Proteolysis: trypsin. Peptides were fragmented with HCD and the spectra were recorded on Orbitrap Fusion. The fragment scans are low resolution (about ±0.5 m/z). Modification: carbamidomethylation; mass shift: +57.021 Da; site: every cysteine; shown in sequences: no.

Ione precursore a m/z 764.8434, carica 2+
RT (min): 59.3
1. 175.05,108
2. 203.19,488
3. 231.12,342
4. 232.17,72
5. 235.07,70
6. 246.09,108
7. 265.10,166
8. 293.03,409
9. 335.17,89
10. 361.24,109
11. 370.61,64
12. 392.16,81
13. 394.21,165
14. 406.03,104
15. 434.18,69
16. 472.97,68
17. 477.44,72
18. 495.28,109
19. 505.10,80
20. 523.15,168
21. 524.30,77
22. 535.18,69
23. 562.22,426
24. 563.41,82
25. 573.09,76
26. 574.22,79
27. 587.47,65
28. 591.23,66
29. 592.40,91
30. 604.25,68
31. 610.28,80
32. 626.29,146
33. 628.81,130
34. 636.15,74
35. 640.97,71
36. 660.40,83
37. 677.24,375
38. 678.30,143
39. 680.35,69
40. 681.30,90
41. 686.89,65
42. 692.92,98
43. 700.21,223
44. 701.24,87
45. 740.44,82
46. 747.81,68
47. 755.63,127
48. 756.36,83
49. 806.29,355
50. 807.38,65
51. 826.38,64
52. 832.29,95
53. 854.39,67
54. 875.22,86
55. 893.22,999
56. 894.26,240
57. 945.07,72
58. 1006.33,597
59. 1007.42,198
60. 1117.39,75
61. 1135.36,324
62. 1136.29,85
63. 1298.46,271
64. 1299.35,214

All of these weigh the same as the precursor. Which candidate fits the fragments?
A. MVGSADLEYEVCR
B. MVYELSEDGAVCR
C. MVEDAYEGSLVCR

Option: B; peptide: MVYELSEDGAVCR.

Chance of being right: 99%
Peak annotations:
mz,ion
175.05,y1
203.19,a2
231.12,b2
335.17,y2
394.21,b3
434.18,y3
505.10,y4 or b4-H2O
523.15,b4
524.30,b4 13C
562.22,y5
563.41,y5 13C
636.15,b5
677.24,y6
678.30,y6 13C
755.63,parent-H2O^2
806.29,y7
807.38,y7 13C
875.22,y8-H2O
893.22,y8
894.26,y8 13C
1006.33,y9
1007.42,y9 13C
1117.39,y10-H2O
1135.36,y10
1136.29,y10 13C
1298.46,y11
1299.35,y11 13C